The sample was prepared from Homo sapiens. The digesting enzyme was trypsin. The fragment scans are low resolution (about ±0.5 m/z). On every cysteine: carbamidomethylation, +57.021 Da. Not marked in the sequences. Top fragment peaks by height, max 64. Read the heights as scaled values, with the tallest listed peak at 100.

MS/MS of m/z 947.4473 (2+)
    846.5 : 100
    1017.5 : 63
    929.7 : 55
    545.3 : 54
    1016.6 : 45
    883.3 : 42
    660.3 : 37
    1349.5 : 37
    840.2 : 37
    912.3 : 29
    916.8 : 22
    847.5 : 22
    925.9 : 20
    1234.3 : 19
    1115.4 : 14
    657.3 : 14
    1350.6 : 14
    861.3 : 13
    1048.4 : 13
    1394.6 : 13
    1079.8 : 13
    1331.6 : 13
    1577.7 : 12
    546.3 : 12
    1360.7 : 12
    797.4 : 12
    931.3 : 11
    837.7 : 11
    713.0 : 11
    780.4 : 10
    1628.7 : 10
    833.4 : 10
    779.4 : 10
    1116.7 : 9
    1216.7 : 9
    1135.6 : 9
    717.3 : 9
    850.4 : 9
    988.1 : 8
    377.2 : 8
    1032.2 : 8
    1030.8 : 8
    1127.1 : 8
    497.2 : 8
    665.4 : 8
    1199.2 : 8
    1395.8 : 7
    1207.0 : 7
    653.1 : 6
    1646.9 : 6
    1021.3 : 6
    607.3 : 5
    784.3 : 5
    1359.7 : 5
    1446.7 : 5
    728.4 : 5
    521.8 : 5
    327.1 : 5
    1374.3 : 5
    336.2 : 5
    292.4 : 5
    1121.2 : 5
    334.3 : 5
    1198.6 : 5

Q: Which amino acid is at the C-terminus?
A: Residue: lysine (K).

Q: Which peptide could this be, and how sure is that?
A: NTTW[Dioxidation]EDVGLWDPSLTK (prob. 90%)

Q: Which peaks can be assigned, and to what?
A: y_7 846.5, y_5 545.3, y_9 1016.6, y_6 660.3, b_11 1349.5, y_14++ 840.2, y_7 isotope 847.5, y_10 1115.4, b_11 isotope 1350.6, b_7-NH3 861.3, b_9 1048.4, y_13 1577.7, y_5 isotope 546.3, y_13-H2O++ 780.4, b_14-H2O 1628.7, b_6 779.4, a_7 850.4, y_12 1359.7, b_12 1446.7

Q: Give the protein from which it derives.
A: Activity-dependent neuroprotector homeobox protein (ADNP, Q9H2P0), residues 50 to 65.

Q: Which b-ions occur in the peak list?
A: b6, b9, b11 and b12.